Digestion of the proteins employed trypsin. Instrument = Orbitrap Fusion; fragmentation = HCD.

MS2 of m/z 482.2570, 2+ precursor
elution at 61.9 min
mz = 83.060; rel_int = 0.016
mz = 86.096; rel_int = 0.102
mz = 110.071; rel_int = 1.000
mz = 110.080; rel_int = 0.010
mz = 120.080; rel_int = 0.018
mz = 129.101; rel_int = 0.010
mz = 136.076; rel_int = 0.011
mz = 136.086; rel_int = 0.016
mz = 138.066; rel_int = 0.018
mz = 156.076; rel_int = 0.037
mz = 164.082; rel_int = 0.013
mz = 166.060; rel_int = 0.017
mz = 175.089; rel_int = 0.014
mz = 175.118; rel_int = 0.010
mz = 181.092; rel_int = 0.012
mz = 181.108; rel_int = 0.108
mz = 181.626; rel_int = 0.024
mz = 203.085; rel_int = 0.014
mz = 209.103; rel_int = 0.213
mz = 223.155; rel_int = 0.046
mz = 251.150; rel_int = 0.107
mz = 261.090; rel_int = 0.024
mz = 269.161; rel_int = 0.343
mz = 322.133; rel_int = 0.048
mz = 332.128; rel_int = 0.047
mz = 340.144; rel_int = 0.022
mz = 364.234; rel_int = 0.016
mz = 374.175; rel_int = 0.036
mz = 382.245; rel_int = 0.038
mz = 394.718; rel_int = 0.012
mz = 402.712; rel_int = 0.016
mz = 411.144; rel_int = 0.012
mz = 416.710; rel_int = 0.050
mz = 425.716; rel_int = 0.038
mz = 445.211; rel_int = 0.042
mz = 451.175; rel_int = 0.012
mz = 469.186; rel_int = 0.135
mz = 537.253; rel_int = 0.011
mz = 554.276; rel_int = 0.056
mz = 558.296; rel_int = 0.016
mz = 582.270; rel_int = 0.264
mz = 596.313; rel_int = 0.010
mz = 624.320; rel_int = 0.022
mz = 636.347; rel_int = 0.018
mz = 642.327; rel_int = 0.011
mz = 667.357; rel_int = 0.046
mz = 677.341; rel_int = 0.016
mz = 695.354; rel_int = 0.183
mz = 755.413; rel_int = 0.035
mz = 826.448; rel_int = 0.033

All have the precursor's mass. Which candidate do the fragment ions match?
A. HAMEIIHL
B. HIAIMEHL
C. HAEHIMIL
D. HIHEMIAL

A, namely HAMEIIHL. Compare the matched b and y ions: 10 for A, 6 for B, 4 for C and 3 for D.

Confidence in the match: very high
Ion assignments: immonium L/I (86.096), immonium H (110.071), internal AM-28 (175.089), a2 (181.108), internal AM (203.085), b2 (209.103), y2-18 (251.150), internal ME (261.090), y2 (269.161), b3-18 (322.133), internal AME (332.128), b3 (340.144), y3-18 (364.234), internal MEI (374.175), y3 (382.245), b7^2+ (416.710), internal AMEI (445.211), b4-18 (451.175), b4 (469.186), a5 (554.276), b5 (582.270), a6 (667.357), b6-18 (677.341), b6 (695.354), y6 (755.413), y7 (826.448)